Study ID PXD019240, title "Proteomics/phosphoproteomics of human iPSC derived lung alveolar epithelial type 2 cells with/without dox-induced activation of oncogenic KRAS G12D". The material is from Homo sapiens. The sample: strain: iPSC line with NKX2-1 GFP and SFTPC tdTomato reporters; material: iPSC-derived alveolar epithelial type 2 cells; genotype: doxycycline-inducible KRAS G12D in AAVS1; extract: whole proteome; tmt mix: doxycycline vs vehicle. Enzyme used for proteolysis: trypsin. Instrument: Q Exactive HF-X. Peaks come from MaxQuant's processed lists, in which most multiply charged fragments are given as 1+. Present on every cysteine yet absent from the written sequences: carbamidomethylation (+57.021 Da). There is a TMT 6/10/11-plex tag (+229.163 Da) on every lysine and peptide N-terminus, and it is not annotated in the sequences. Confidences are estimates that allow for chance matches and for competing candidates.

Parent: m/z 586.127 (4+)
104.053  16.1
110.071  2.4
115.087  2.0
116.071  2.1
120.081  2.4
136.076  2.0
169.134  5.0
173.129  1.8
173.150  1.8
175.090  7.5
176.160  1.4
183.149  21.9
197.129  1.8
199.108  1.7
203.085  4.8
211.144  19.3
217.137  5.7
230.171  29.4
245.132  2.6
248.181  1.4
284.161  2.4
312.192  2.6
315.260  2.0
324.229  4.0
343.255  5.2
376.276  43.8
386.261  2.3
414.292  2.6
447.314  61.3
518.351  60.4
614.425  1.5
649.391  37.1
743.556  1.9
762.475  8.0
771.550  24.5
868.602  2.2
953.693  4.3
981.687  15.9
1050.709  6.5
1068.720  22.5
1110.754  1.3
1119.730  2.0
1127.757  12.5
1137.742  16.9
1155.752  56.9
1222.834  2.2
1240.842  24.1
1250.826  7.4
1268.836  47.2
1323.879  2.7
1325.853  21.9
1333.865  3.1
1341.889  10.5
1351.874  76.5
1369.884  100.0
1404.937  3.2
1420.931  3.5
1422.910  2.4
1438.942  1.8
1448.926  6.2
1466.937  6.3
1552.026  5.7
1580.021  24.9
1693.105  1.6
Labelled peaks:
104.05  imm. M
175.09  int MA-CO
183.15  int PL-CO
199.11  int TP
203.09  int MA
211.14  int PL
217.14  int IM-CO
230.17  whole tag
245.13  int IM
312.19  int LTP
315.26  a1
324.23  int PLI
343.26  b1
376.28  y1
414.29  b2
447.31  y2
518.35  y3
649.39  y4
743.56  a3
762.48  y5
771.55  b3
868.60  b4
953.69  a5
981.69  b5
1050.71  b6-H2O
1068.72  b6
1127.76  a7
1137.74  b7-H2O
1155.75  b7
1240.84  a8
1250.83  b8-H2O
1268.84  b8
1341.89  a9
1351.87  b9-H2O
1369.88  b9
1438.94  a10
1448.93  b10-H2O
1466.94  b10
1552.03  a11
1580.02  b11
1693.11  b12
Best hit: LAKPLSSLTPLIMAAK
Confidence in the match: 0.99
Alternative assignments: none
Mods: only the fixed ones | Formula: C100[13C]12H196N21[15N]3O26S | Calculated mass: 2340.4787 Da | Intensity explained: 92% | Taxon: Homo sapiens | Residues whose order the peaks leave open: none